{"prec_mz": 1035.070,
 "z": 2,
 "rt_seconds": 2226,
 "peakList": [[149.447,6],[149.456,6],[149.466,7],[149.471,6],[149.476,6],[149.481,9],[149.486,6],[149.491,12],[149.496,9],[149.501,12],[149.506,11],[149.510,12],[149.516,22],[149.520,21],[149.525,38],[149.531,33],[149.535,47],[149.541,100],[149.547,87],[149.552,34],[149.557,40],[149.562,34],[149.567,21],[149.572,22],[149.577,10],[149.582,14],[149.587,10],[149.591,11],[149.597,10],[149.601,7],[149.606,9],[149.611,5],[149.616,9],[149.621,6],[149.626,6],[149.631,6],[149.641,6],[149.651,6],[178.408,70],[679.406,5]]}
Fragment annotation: 679.406 is y4
Assignment: [+304.2071]-AGAQGSLWSVEGGNK[+304.2071] (60%)
Neutral mass: 2068.125 Da

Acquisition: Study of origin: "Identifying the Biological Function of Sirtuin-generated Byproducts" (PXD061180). Organism of origin: Homo sapiens. Digested with trypsin. Fragmentation: HCD; instrument: Orbitrap Fusion Lumos.